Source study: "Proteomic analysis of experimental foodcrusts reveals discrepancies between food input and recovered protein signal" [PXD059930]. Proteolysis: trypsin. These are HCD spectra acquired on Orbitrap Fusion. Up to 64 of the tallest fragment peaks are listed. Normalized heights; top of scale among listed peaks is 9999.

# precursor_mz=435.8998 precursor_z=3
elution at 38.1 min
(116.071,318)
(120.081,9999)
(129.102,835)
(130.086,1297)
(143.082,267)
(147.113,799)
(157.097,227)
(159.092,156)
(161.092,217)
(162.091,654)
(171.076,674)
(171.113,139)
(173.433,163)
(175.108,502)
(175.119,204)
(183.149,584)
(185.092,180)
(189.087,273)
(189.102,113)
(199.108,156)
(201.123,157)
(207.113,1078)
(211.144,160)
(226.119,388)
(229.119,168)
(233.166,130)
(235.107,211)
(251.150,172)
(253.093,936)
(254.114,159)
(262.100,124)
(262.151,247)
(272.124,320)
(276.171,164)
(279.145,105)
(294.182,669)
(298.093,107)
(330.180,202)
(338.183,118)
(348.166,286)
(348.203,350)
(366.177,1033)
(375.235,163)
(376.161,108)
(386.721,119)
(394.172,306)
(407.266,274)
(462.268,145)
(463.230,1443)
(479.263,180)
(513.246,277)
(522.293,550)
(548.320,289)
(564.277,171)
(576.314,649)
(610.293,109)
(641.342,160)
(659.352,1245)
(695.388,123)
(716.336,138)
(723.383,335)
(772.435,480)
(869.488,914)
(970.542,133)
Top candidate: FSTTPLHDIFK
ID confidence: 99%
Alternative assignments: none
Modified residues: none
Explained intensity: 81%
Backbone bonds with an ion: 9 of 10
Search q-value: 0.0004
Protein: Glutaredoxin-dependent peroxiredoxin (BVRB_5g123970, A0A0J8B8Y7)
Taxon: Beta vulgaris
Annotation: 120.081 immonium F, 129.102 y1-H2O, 130.086 y1-NH3, 147.113 y1, 161.092 internal ST-CO, 171.076 internal ST-H2O, 171.113 internal TP-CO, 183.149 internal PL-CO, 189.087 internal ST, 199.108 internal TP, 201.123 internal DI-CO, 207.113 a2, 211.144 internal PL, 229.119 internal DI, 235.107 b2, 251.150 internal LH, 253.093 internal HD, 276.171 y2-H2O, 294.182 y2, 330.180 y5++, 348.203 internal PLH, 366.177 internal LHD, 386.721 y6++, 407.266 y3, 463.230 internal PLHD, 479.263 internal LHDI, 513.246 internal HDIF, 522.293 y4, 576.314 internal PLHDI, 641.342 y5-H2O, 659.352 y5, 723.383 internal PLHDIF, 772.435 y6, 869.488 y7, 970.542 y8